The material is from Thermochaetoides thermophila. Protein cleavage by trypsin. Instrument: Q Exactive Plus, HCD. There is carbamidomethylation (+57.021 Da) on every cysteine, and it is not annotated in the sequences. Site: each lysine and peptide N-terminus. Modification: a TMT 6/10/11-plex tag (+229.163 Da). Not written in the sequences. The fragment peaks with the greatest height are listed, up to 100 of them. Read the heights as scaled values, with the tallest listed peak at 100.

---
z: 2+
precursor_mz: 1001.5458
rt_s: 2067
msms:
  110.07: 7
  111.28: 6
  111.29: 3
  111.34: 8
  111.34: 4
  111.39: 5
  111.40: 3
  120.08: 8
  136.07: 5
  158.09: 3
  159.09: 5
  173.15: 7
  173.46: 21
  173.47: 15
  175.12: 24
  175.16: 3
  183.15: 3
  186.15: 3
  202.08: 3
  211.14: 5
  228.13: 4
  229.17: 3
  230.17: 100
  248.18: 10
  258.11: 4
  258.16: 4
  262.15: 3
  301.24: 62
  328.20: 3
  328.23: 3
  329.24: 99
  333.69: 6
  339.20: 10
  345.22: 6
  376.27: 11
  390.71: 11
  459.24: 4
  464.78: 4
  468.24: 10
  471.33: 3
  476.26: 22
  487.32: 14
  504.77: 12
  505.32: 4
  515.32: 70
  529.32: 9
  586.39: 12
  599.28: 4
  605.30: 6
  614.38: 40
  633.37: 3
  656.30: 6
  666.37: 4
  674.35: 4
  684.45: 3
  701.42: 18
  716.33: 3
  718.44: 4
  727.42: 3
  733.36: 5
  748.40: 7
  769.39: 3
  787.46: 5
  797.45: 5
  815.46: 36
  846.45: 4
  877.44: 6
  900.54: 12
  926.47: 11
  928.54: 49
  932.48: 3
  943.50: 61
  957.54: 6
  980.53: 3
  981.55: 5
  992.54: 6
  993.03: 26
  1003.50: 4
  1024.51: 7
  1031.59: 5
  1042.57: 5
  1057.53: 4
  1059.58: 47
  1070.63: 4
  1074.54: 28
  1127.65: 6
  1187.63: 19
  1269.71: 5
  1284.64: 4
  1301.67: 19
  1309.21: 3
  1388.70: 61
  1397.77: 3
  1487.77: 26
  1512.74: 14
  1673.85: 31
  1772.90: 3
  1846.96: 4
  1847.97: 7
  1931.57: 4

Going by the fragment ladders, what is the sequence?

Given a precursor m/z of 1001.5458 and a charge of 2+, the neutral mass equals 2001.077 Da.

y ladder from the C-terminus, baseline water + proton = 19.018:
y1 175.12: +156.10 = R
y3 345.22: +170.10 = a gap consistent with A + V, or G + L/I
y4 476.26: +131.04 = M
y5 605.30: +129.04 = E
y6 733.36: +128.06 = Q
y7 846.45: +113.09 = L/I
y8 943.50: +97.05 = P
y9 1074.54: +131.04 = M
y10 1187.63: +113.09 = L/I
y11 1301.67: +114.04 = N
y12 1388.70: +87.03 = S
y13 1487.77: +99.07 = V
y14 1673.85: +186.08 = W
MH+ exceeds the last y ion by 328.23, corresponding to V with the terminal +229.16

With a proton (1.007) as the starting point, the b ladder from the N-terminus reads:
b1 329.24: +328.23 = V with the terminal +229.16
b2 515.32: +186.08 = W
b3 614.38: +99.06 = V
b4 701.42: +87.04 = S
b5 815.46: +114.04 = N
b6 928.54: +113.08 = L/I
b7 1059.58: +131.04 = M
b9 1269.71: +210.13 = a gap consistent with L/I + P
b10 1397.77: +128.06 = Q

Result: VWVSNLMPLQEM(170.10 Da)R, incomplete where a mass is shown. Read L as L or I.

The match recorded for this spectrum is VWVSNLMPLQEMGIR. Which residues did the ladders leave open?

170.10 Da is GI, whose residues add up to 170.106.
Peptide mass: 2001.074 Da (calculated).

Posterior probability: 99%
Fragment matches:
mz,ion
175.12,y1
345.22,y3
476.26,y4
605.30,y5
733.36,y6
846.45,y7
943.50,y8
1074.54,y9
1187.63,y10
1301.67,y11
1388.70,y12
1487.77,y13
1673.85,y14
329.24,b1
515.32,b2
614.38,b3
701.42,b4
815.46,b5
928.54,b6
1059.58,b7
1269.71,b9
1397.77,b10
158.09,y1-17
328.20,y3-17
459.24,y4-17
716.33,y6-17
926.47,y8-17
1284.64,y11-17
797.45,b5-18
301.24,a1
487.32,a2
586.39,a3
787.46,a5
900.54,a6
1031.59,a7
992.54,precursor-18^2+
993.03,precursor-17^2+
183.15,internal PL-28
202.08,internal SN
211.14,internal PL
228.13,internal NL
258.11,internal QE
339.20,internal PLQ
468.24,internal PLQE
599.28,internal PLQEM
656.30,internal PLQEMG
159.09,imm. W
230.17,whole tag